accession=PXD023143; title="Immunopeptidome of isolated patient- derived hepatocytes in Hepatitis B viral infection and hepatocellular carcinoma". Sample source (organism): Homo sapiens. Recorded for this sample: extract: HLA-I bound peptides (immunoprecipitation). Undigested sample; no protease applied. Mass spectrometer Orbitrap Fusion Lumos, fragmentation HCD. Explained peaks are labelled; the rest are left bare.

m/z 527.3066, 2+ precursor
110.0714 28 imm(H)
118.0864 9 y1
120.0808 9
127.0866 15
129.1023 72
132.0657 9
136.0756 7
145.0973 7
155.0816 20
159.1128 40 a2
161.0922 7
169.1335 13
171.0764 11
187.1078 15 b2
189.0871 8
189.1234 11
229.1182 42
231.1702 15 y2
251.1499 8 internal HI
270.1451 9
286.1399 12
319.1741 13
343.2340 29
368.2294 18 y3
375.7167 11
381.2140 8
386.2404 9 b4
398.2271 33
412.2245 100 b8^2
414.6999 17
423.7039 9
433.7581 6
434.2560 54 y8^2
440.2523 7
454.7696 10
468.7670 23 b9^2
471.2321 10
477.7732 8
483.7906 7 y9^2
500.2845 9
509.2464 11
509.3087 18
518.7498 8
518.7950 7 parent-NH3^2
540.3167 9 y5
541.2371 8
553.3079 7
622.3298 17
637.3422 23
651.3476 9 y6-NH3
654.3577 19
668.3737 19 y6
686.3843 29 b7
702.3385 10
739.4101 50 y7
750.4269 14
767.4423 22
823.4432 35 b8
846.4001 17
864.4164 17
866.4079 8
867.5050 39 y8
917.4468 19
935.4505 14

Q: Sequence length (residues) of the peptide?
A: 10 amino acid residues.

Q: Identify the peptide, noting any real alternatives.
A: SVKAQTAHIV 99%

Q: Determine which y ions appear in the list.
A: y1, y2, y3, y5, y6, y7, y8 and y9.

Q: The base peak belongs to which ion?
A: The annotation at m/z 412.2245 is b8^2, which stands for the first 8 residues (SVKAQTAH), charge 2+.

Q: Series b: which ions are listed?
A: b2, b4, b7, b8 and b9.